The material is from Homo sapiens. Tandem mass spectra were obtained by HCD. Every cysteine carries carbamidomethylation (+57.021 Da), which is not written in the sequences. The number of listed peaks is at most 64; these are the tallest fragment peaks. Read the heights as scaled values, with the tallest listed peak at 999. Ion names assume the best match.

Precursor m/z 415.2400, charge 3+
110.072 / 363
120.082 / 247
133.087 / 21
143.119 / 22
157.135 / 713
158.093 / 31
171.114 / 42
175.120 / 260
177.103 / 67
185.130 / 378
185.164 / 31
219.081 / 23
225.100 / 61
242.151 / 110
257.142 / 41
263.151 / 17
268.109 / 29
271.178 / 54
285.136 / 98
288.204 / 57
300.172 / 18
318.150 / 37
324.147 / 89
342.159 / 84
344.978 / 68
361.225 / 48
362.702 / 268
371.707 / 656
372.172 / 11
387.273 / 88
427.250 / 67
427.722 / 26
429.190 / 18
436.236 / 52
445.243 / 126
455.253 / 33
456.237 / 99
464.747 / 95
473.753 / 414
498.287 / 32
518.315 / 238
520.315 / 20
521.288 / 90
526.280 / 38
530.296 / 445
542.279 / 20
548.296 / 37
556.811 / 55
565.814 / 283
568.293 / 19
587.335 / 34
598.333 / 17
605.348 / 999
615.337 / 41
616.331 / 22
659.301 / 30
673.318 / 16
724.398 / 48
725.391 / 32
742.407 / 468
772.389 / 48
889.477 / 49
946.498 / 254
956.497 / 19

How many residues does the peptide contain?
A total of 11 residues.

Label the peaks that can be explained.
y5+ = 605.348, a2+ = 157.135, y6++ = 371.707, y6+ = 742.407, y9++ = 530.296, y8++ = 473.753, b2+ = 185.130, H immonium = 110.072, y10++ = 565.814, y6-H2O++ = 362.702, y1+ = 175.120, y8+ = 946.498, F immonium = 120.082, y4+ = 518.315, y7++ = 445.243, internal-ALG = 242.151, internal-FH = 285.136, y8-H2O++ = 464.747, y9-H2O++ = 521.288, y3+ = 387.273, internal-GFH = 342.159, internal-HS = 225.100, y2+ = 288.204, y10-H2O++ = 556.811, y2-NH3+ = 271.178, y7-H2O++ = 436.236, y7+ = 889.477, y6-H2O+ = 724.398, internal-LG = 171.114, internal-FH-CO = 257.142, internal-SMV = 318.150, y5-H2O+ = 587.335, y1-NH3+ = 158.093, internal-SM = 219.081, internal-LG-CO = 143.119, internal-GFHS = 429.190

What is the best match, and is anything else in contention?
LALGFHSMVIR (99%)

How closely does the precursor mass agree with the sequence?
That is an error of +6.0 ppm, since the calculated m/z is 415.2375.

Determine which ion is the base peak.
m/z 605.348 is identified as y5+, representing the last 5 residues (SMVIR), charge 1+.

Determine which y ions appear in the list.
y1, y2, y3, y4, y5, y6, y7, y8, y9 and y10.